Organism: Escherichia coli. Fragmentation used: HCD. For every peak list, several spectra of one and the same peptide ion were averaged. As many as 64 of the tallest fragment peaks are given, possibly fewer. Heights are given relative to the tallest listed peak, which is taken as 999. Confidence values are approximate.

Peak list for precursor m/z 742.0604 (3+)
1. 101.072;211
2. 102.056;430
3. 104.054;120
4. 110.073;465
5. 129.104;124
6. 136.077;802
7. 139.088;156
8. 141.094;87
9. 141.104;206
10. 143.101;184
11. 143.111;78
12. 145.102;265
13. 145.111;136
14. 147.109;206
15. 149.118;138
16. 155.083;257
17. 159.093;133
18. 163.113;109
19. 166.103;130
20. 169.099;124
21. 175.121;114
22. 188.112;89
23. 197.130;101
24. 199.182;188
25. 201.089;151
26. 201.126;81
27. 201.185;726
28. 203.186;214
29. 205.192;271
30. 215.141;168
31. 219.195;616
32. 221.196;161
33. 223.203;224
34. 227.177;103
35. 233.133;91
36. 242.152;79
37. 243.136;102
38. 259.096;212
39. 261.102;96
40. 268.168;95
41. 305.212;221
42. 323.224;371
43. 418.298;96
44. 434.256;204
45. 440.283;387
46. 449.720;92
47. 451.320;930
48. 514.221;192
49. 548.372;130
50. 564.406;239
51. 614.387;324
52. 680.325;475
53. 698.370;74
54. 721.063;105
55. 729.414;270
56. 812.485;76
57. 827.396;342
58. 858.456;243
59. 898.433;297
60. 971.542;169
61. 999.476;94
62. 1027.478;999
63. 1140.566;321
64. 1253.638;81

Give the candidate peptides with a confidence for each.
[+304.2054]-EMDFAELLLEDYK[+304.2054]
Estimated confidence: 99%
Alternative assignments: none

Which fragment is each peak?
[(1027.478, "b6"), (451.320, "y1"), (136.077, "immonium Y"), (680.325, "b3"), (102.056, "immonium E"), (827.396, "b4"), (614.387, "y2"), (1140.566, "b7"), (898.433, "b5"), (729.414, "y3"), (858.456, "y4"), (305.212, "tag ion"), (434.256, "b1"), (971.542, "y5"), (104.054, "immonium M"), (999.476, "a6"), (1253.638, "b8")]

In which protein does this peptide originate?
Glutamate decarboxylase alpha (gadA, P69908), residues 430 to 442 (not unique: other genes encoding it, 1).

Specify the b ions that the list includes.
b1, b3, b4, b5, b6, b7 and b8.

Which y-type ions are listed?
y1, y2, y3, y4 and y5.

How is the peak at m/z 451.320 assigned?
The ion y1 gives the peak at m/z 451.320; it corresponds to the last residue (K), charge 1+.